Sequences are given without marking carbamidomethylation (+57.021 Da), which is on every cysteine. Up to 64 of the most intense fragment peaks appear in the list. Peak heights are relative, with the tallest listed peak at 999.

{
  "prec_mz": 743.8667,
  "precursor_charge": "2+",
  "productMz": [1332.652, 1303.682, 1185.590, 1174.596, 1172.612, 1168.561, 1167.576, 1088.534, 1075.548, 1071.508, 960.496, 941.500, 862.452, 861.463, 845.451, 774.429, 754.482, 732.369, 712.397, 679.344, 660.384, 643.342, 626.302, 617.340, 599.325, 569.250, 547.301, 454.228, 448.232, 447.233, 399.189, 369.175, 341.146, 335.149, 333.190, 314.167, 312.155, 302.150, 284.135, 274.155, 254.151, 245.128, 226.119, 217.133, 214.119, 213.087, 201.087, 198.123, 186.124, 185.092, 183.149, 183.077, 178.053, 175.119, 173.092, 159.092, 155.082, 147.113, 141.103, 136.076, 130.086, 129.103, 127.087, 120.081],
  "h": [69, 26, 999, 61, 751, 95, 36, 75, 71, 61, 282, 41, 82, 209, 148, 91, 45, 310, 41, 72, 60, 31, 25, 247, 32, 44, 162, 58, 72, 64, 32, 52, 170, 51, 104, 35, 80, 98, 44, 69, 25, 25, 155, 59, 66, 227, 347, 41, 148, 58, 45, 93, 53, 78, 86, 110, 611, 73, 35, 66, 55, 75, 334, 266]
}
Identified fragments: 147.113 = y1 +K; 333.190 = y2 +W; 447.233 = y3 +N; 617.340 = y5 +GL; 732.369 = y6 +N(deam); 845.451 = y7 +L; 1088.534 = y9 +QD; 1185.590 = y10 +P; 1332.652 = y11 +F; 155.082 = b2 +GP; 302.150 = b3 +F; 129.103 = y1-H2O; 130.086 = y1-NH3; 1071.508 = y9-NH3; 1167.576 = y10-H2O; 1168.561 = y10-NH3; 284.135 = b3-H2O; 127.087 = a2; 274.155 = a3; 198.123 = internal-PQ-CO; 217.133 = internal-PF-CO; 226.119 = internal-PQ; 245.128 = internal-PF; 341.146 = internal-PQD; 454.228 = internal-PQDL; 120.081 = immonium F; 159.092 = immonium W
Peptide matches:
1. GPFPQDLN(deam)GLNWK	0.99
Modified residues: deamidation on N8
Mass error: -4.3 ppm
Share of listed intensity explained: 54%
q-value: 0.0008
Precursor neutral mass: 1485.719 Da

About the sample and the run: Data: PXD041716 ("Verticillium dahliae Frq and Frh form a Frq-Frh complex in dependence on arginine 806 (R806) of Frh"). Organism of origin: Verticillium dahliae JR2. The sample: strain: JR2; material: mycelium; medium: simulated xylem medium; time: 2 days; extract: GFP pull-down eluate. Cleavage enzyme: trypsin. Instrument = Q Exactive HF. Charge deconvolution was applied to those fragments whose charge was readable.